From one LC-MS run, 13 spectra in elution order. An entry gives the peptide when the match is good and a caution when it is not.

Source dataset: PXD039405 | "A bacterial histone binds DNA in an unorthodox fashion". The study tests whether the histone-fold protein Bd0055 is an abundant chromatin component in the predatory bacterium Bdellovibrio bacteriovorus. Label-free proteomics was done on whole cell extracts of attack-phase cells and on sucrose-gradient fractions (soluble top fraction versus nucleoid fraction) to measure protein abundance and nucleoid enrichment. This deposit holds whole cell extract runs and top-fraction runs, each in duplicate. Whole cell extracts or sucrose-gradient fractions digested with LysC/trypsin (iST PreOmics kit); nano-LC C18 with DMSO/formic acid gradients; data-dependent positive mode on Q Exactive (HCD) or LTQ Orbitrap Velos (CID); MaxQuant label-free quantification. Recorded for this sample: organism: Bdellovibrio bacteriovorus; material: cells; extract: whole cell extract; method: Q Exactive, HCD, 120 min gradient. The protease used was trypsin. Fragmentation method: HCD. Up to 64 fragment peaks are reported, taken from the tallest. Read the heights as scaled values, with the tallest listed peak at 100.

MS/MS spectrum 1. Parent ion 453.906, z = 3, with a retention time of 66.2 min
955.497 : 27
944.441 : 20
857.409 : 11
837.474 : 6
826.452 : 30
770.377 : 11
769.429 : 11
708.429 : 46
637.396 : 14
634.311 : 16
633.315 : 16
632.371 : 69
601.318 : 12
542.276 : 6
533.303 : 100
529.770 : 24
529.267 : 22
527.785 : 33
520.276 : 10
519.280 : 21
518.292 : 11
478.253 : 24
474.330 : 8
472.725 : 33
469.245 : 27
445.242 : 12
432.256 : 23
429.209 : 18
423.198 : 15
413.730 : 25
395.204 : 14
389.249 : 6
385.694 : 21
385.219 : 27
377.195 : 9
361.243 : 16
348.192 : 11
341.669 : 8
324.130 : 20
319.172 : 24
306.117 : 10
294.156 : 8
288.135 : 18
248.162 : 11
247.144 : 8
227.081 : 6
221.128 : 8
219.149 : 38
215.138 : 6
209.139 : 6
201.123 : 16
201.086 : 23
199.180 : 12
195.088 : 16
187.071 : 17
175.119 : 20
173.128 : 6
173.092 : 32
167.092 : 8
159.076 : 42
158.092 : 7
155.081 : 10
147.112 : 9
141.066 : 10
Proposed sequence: GTFVEGHVTLGSR
Confidence in the match: 99%
Elemental formula: C59H94N18O19
Backbone bonds with an ion: 10 of 12
Source protein: Acyl-[acyl-carrier-protein]--UDP-N-acetylglucosamine O-acyltransferase (B9G79_11360, A0A1Z3N9H5)
Marked peaks: 175.119: y1 +R; 319.172: y3 +GS; 432.256: y4 +L; 533.303: y5 +T; 632.371: y6 +V; 769.429: y7 +H; 385.219: y7++; 826.452: y8 +G; 413.730: y8++; 955.497: y9 +E; 478.253: y9++; 527.785: y10++ +V; 601.318: y11++ +F; 159.076: b2 +GT; 158.092: y1-NH3; 469.245: y9-H2O++; 141.066: b2-H2O; 288.135: b3-H2O; 167.092: int(GH-CO); 173.128: int(VT-CO); 187.071: int(EG); 195.088: int(GH); 201.123: int(VT); 215.138: int(TL); 219.149: int(FV-CO); 247.144: int(FV); 294.156: int(GHV); 306.117: int(EGH-H2O); 324.130: int(EGH); 348.192: int(TFV); 395.204: int(GHVT); 423.198: int(VEGH)
Probable second peptide in the scan: AEAYILTK, 2+, precursor 454.76. Ions: 147.112: y1; 201.086: b2; 248.162: y2; 361.243: y3; 474.330: y4; 708.429: y6; 837.474: y7

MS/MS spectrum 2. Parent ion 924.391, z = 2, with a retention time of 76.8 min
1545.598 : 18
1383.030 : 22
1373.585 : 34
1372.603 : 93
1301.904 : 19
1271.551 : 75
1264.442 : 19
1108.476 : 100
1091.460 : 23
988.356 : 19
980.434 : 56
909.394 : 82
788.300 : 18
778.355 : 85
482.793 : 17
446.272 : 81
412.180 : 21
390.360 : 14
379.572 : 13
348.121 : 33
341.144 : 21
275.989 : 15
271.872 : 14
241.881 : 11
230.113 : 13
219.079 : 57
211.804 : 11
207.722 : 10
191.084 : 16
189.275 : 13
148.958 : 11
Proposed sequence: M(ox)AEQTYQAMGC(cam)DGLTR
Confidence in the match: 99%
Elemental formula: C73H118N22O28S3
Backbone bonds with an ion: 9 of 15
Source protein: D-alanine--D-alanine ligase (ddl, Q6MQ94)
Marked peaks: 446.272: y4; 778.355: y7 +GC(cam)D; 909.394: y8 +M; 980.434: y9 +A; 1108.476: y10 +Q; 1271.551: y11 +Y; 1372.603: y12 +T; 219.079: b2 +M(ox)A; 348.121: b3 +E; 1091.460: y10-NH3; 412.180: b4-CH4SO; 191.084: a2; 230.113: int(QT)

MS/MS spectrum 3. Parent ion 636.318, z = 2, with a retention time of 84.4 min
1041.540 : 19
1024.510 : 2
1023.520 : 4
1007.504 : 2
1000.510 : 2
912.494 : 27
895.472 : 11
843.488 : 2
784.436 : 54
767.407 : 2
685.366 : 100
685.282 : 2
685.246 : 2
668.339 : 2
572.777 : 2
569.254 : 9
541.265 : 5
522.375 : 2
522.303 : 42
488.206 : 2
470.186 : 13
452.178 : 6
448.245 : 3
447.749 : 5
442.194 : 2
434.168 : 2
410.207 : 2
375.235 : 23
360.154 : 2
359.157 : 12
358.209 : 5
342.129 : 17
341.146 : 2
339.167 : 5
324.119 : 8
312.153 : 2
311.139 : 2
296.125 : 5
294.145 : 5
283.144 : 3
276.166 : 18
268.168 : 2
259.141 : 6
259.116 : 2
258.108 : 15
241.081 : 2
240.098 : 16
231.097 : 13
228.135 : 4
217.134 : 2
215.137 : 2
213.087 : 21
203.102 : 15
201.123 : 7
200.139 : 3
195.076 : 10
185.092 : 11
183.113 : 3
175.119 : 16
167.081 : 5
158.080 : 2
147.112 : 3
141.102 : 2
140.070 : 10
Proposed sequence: ETEQVYFVTR
Confidence in the match: 99%
Elemental formula: C57H86N14O19
Backbone bonds with an ion: 8 of 9
Source protein: Porin (B9G79_16185, A0A1Z3NC22)
Marked peaks: 175.119: y1 +R; 276.166: y2 +T; 375.235: y3 +V; 522.303: y4 +F; 685.366: y5 +Y; 784.436: y6 +V; 912.494: y7 +Q; 1041.540: y8 +E; 231.097: b2 +ET; 259.141: y2-NH3; 358.209: y3-NH3; 668.339: y5-NH3; 767.407: y6-NH3; 895.472: y7-NH3; 447.749: y7-H2O++; 1023.520: y8-H2O; 1024.510: y8-NH3; 213.087: b2-H2O; 342.129: b3-H2O; 470.186: b4-H2O; 569.254: b5-H2O; 203.102: a2; 183.113: int(VT-H2O); 200.139: int(QV-CO); 201.123: int(VT); 228.135: int(QV); 240.098: int(EQ-H2O); 258.108: int(EQ); 283.144: int(YF-CO); 311.139: int(YF); 341.146: int(TEQ-H2O); 359.157: int(TEQ); 410.207: int(VYF)

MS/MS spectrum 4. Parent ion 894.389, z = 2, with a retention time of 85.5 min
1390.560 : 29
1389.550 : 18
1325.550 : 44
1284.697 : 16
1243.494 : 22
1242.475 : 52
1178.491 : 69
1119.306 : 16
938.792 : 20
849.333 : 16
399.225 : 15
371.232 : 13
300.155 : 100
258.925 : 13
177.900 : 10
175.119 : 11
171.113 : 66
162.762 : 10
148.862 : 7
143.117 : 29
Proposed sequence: GIEVFSSSNQNDGM(ox)MR
Confidence in the match: 50%
Runners-up: GIEVFSSSNQNDGMM(ox)R (confidence 40%)
Source protein: Lipoprotein (B9G79_08950, A0A1Z3N883)
Marked peaks, assuming the first: 175.119: y1 +R; 1242.475: y11; 1389.550: y12 +F; 171.113: b2 +GI; 300.155: b3 +E; 399.225: b4 +V; 849.333: y7-H2O; 1178.491: y11-CH4SO; 1325.550: y12-CH4SO; 143.117: a2; 1390.560: y12 isotope

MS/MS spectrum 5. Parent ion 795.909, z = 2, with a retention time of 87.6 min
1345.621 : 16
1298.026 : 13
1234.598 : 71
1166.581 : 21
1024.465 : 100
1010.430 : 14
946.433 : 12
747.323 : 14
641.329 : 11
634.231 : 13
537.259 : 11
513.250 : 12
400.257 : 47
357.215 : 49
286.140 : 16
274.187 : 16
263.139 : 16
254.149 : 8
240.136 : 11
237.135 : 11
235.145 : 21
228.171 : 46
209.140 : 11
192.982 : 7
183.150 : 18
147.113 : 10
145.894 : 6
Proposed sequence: VKEPLPDEYELMK
Confidence in the match: 90%
Elemental formula: C72H115N15O23S
Backbone bonds with an ion: 4 of 12
Marked peaks: 147.113: y1 +K; 1024.465: y8; 1234.598: y10 +PL; 228.171: b2 +VK; 357.215: b3 +E; 634.231: int(PDEYE); 747.323: int(PDEYEL)

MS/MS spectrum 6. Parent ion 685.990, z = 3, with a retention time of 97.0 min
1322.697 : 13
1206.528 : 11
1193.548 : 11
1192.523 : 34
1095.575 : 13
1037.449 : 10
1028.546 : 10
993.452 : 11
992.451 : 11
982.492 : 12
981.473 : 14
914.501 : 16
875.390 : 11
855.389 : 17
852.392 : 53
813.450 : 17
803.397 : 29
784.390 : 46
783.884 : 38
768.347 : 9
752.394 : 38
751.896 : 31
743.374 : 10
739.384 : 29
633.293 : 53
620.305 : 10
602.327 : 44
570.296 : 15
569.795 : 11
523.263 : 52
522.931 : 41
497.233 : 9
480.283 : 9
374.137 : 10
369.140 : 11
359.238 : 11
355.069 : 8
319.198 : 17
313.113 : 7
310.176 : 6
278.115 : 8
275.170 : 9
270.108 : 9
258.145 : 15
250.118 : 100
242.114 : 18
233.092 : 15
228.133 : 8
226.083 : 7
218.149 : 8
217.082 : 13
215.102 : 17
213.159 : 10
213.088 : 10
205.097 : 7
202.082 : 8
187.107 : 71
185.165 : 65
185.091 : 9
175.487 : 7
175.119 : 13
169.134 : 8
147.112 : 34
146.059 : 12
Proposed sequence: NYPDPM(ox)EVLNQHGADALR
Confidence in the match: 90%
Elemental formula: C87H134N26O30S
Backbone bonds with an ion: 8 of 17
Source protein: Isoleucine--tRNA ligase (ileS, Q6MKX0)
Marked peaks: 175.119: y1 +R; 359.238: y3 +AL; 602.327: y6 +GAD; 739.384: y7 +H; 981.473: y9 +NQ; 1322.697: y12 +EVL; 783.884: y14++ +PM(ox); 278.115: b2 +NY; 250.118: a2; 374.137: int(PM(ox)E); 784.390: y14++ isotope

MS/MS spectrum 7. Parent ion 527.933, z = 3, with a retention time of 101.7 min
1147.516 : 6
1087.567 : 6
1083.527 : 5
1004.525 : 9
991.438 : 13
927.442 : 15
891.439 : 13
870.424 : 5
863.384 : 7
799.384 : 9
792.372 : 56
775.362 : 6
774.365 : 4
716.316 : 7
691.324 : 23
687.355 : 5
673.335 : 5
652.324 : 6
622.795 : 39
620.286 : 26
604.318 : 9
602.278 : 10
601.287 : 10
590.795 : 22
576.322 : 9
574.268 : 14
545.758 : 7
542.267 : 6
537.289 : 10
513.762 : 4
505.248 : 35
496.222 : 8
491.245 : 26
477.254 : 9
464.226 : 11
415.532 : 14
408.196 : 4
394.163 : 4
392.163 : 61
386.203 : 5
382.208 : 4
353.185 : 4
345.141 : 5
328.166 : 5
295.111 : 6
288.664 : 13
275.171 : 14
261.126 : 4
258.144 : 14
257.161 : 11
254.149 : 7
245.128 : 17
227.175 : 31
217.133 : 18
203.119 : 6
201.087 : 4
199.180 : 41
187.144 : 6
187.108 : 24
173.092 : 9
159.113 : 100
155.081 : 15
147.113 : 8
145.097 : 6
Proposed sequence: SVPFM(ox)LVTAESEQK
Confidence in the match: 99%
Elemental formula: C69H112N16O24S
Backbone bonds with an ion: 9 of 13
Source protein: Response regulator (B9G79_09925, A0A1Z3N8R7)
Marked peaks: 147.113: y1 +K; 275.171: y2 +Q; 491.245: y4 +SE; 620.286: y5 +E; 691.324: y6 +A; 792.372: y7 +T; 891.439: y8 +V; 1004.525: y9 +L; 187.108: b2 +SV; 257.161: y2-H2O; 258.144: y2-NH3; 386.203: y3-H2O; 602.278: y5-H2O; 774.365: y7-H2O; 1087.567: y10-CH4SO; 673.335: b6-H2O; 159.113: a2; 345.141: int(SEQ); 392.163: int(PFM(ox)); 408.196: int(FM(ox)L); 505.248: int(PFM(ox)L); 604.318: int(PFM(ox)LV)
Probable second peptide in the scan: IILPGVGAFDHAM(ox)AR, 3+, precursor 528.62. Ions: 227.175: b2; 464.226: y4; 601.287: y5; 716.316: y6; 863.384: y7; 991.438: y9

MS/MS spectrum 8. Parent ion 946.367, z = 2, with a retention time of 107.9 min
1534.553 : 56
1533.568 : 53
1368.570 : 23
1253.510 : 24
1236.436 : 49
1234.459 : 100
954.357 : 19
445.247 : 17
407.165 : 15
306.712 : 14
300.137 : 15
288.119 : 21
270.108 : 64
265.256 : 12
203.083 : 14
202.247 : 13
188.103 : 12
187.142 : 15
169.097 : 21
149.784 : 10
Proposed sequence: ESAAPAMPGHDGMGGMGGMM
Confidence in the match: 60%
Marked peaks: 1234.459: y13; 1533.568: y16 +PAM; 288.119: b3 +ESA; 270.108: b3-H2O; 169.097: int(AP); 203.083: int(AM); 300.137: int(PAM); 407.165: int(PGHD)

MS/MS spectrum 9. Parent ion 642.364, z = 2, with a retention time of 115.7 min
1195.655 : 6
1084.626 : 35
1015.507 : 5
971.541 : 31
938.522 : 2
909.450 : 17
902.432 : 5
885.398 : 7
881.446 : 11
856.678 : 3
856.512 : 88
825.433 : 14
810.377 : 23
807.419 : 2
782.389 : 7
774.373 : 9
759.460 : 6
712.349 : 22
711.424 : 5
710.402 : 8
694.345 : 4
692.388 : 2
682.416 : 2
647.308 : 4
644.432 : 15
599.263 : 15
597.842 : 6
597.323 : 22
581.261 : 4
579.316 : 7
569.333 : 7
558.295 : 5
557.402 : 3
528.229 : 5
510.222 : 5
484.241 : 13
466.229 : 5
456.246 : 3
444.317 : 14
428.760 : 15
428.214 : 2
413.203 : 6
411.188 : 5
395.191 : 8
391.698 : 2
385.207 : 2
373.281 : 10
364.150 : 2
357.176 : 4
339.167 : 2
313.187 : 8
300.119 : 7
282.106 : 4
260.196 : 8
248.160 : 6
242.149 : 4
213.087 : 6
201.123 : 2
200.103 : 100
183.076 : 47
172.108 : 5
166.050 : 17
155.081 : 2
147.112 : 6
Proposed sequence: AQLDPDSIALLK
Confidence in the match: 99%
Elemental formula: C57H98N14O19
Backbone bonds with an ion: 10 of 11
Source protein: Uncharacterized protein (B9G79_07300, A0A1Z3N7D3)
Marked peaks: 147.112: y1 +K; 260.196: y2 +L; 373.281: y3 +L; 444.317: y4 +A; 557.402: y5 +I; 644.432: y6 +S; 759.460: y7 +D; 856.512: y8 +P; 428.760: y8++; 971.541: y9 +D; 1084.626: y10 +L; 200.103: b2 +AQ; 313.187: b3 +L; 428.214: b4 +D; 1195.655: y11-NH3; 597.842: y11-H2O++; 183.076: b2-NH3; 411.188: b4-NH3; 172.108: a2; 201.123: int(SI); 213.087: int(DP); 242.149: int(QL); 282.106: int(PDS-H2O); 300.119: int(PDS); 357.176: int(QLD); 413.203: int(PDSI); 484.241: int(PDSIA); 597.323: int(PDSIAL)
Probable second peptide in the scan: VDREFYVLQSEFYTK, 3+, precursor 641.99. Ions: 248.160: y2; 558.295: y4; 810.377: b6; 909.450: b7; 1015.507: y8

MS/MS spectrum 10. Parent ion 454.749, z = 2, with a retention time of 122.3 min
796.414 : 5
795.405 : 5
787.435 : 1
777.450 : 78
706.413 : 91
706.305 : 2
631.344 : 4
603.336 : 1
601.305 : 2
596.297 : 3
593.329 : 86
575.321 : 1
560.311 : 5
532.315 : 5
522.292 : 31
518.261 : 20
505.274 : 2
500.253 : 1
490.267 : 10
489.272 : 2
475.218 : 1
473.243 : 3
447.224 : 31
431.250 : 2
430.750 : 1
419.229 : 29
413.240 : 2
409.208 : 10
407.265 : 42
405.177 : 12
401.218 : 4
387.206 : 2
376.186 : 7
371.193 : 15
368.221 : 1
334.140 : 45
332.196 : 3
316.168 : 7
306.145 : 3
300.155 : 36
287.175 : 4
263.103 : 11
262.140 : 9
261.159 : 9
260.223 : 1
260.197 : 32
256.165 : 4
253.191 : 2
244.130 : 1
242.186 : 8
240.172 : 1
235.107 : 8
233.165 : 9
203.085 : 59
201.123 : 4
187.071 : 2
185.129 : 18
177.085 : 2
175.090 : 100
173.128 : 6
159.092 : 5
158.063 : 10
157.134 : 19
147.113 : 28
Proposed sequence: MAIADFLK
Confidence in the match: 99%
Elemental formula: C42H69N9O11S
Backbone bonds with an ion: 7 of 7
Source protein: Methionyl-tRNA formyltransferase (fmt, Q6MJL7)
Marked peaks: 147.113: y1 +K; 260.197: y2 +L; 407.265: y3 +F; 522.292: y4 +D; 593.329: y5 +A; 706.413: y6 +I; 777.450: y7 +A; 203.085: b2 +MA; 316.168: b3 +I; 387.206: b4 +A; 242.186: y2-H2O; 575.321: y5-H2O; 175.090: a2; 157.134: int(AI-CO); 185.129: int(AI); 187.071: int(AD); 233.165: int(FL-CO); 235.107: int(DF-CO); 256.165: int(AIA); 261.159: int(FL); 263.103: int(DF); 300.155: int(IAD); 334.140: int(ADF); 371.193: int(AIAD); 376.186: int(DFL); 447.224: int(IADF)

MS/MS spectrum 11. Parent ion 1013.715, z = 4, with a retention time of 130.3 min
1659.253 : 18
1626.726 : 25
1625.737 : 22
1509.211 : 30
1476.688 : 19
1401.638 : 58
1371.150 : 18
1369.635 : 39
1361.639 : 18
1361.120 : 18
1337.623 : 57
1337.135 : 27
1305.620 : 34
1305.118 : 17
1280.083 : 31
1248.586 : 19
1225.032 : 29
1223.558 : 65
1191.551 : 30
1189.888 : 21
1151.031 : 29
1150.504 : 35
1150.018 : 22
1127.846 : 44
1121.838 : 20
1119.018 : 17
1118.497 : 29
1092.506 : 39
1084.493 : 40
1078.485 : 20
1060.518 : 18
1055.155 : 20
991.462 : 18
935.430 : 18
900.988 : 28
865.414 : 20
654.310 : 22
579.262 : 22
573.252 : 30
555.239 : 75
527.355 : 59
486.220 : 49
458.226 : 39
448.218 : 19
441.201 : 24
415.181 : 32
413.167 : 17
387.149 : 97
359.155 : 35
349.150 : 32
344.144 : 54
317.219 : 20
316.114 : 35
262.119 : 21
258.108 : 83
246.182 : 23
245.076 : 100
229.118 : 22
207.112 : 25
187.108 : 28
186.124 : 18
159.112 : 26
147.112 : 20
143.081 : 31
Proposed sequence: AADEVSVMSFNVENLFDTTHDENRNDYTYM(ox)PLAVK
Confidence in the match: 99%
Elemental formula: C175H263N45O62S2
Backbone bonds with an ion: 15 of 34
Source protein: Endonuclease/exonuclease/phosphatase domain-containing protein (Bd2360, Q6MKM8)
Marked peaks: 147.112: y1 +K; 246.182: y2 +V; 317.219: y3 +A; 159.112: y3++; 527.355: y5 +PL; 865.414: y14++; 991.462: y16++ +HD; 1092.506: y18++ +TT; 1150.018: y19++ +D; 1223.558: y20++ +F; 1401.638: y23++ +ENL; 143.081: b2 +AA; 258.108: b3 +D; 387.149: b4 +E; 486.220: b5 +V; 573.252: b6 +S; 1191.551: y20-CH4SO++; 1369.635: y23-CH4SO++; 555.239: b6-H2O; 654.310: b7-H2O; 359.155: a4; 458.226: a5; 316.114: int(ADE); 344.144: int(DEV); 349.150: int(SFN); 415.181: int(ADEV); 448.218: int(SFNV)

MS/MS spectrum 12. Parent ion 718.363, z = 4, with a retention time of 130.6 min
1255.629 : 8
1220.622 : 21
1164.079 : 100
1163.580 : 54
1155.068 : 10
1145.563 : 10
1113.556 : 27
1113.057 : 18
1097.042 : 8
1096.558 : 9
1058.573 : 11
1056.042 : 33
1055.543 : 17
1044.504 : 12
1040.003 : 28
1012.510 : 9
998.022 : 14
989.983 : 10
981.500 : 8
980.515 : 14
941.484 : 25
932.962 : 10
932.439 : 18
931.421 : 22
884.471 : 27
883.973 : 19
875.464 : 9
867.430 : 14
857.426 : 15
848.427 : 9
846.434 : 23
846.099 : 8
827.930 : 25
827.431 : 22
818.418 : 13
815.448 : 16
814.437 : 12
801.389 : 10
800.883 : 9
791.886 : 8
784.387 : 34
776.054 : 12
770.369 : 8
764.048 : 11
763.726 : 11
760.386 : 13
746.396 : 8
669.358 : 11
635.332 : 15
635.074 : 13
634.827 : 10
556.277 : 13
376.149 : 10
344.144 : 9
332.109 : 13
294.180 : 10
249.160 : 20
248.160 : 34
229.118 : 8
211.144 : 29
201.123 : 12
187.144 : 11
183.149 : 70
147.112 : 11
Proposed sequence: YLQLHEIDKDPM(ox)TLIIM(ox)DIDFFK
Confidence in the match: 99%
Elemental formula: C132H204N28O39S2
Backbone bonds with an ion: 10 of 22
Source protein: diguanylate cyclase (B9G79_11600, A0A1Z3N9L6)
Marked peaks: 147.112: y1 +K; 294.180: y2 +F; 556.277: y4 +DF; 669.358: y5 +I; 931.421: y7 +M(ox)D; 1044.504: y8 +I; 1012.510: b8; 1255.629: b10 +KD; 800.883: b13++ +PM(ox)T; 857.426: b14++ +L; 791.886: b13-H2O++; 848.427: b14-H2O++; 249.160: a2; 801.389: b13++ isotope

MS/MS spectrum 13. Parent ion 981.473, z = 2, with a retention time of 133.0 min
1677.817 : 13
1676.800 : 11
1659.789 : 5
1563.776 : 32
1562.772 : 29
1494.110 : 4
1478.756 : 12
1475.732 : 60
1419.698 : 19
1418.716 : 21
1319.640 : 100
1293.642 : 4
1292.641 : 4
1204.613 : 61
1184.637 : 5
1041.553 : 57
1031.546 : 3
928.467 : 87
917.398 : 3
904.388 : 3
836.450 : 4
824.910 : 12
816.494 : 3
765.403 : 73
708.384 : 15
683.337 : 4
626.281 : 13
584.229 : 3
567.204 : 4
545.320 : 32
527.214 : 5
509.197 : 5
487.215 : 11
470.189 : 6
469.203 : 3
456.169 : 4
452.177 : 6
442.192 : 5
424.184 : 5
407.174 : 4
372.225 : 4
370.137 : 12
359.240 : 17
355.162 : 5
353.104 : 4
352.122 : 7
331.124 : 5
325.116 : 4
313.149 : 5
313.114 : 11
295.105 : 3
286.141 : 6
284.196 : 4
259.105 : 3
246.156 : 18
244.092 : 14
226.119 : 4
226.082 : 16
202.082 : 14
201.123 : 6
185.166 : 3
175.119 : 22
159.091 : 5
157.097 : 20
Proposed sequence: GVENSGVDYLYGYWLAR
Confidence in the match: 99%
Elemental formula: C91H128N22O27
Backbone bonds with an ion: 15 of 16
Source protein: Lipoprotein (B9G79_17815, A0A1Z3NCU9)
Marked peaks: 175.119: y1 +R; 246.156: y2 +A; 359.240: y3 +L; 545.320: y4 +W; 708.384: y5 +Y; 765.403: y6 +G; 928.467: y7 +Y; 1041.553: y8 +L; 1204.613: y9 +Y; 1319.640: y10 +D; 1418.716: y11 +V; 1475.732: y12 +G; 1562.772: y13 +S; 1676.800: y14 +N; 157.097: b2 +GV; 286.141: b3 +E; 487.215: b5 +NS; 1659.789: y14-NH3; 469.203: b5-H2O; 470.189: b5-NH3; 527.214: b6-NH3; 626.281: b7-NH3; 202.082: int(NS); 226.082: int(EN-H2O); 244.092: int(EN); 259.105: int(NSG); 313.114: int(ENS-H2O); 331.124: int(ENS); 407.174: int(GYW); 159.091: imm. W; 1563.776: y13 isotope; 1677.817: y14 isotope